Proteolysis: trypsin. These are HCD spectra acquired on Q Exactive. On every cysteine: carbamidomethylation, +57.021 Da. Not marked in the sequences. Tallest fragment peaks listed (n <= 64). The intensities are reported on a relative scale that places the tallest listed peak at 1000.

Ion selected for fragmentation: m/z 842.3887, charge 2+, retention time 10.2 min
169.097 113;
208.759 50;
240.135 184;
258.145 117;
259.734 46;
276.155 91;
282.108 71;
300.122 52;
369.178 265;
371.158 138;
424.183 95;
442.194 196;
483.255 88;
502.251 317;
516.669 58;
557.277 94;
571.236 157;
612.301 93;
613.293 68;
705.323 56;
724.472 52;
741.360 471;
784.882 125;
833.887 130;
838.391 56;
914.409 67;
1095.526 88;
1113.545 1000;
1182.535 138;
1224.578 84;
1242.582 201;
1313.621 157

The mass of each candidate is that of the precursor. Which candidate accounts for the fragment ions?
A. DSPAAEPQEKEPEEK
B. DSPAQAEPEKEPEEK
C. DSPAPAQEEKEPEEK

Candidate A. Tally of matched b and y ions: 13 for A, 8 for B and 8 for C.

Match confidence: confident, 99%
Peak annotations: 276.16 y2, 502.25 y4, 1113.55 y9, 557.28 y9^2+, 1242.58 y10, 1313.62 y11, 741.36 y13^2+, 784.88 y14^2+, 300.12 b3, 371.16 b4, 442.19 b5, 571.24 b6, 1182.54 b11, 258.15 y2-18, 613.29 y5-18, 1095.53 y9-18, 1224.58 y10-18, 282.11 b3-18, 424.18 b5-18, 833.89 precursor-17^2+, 169.10 internal PA, 240.14 internal PAA, 369.18 internal PAAE, 483.26 internal PQEK, 612.30 internal PQEKE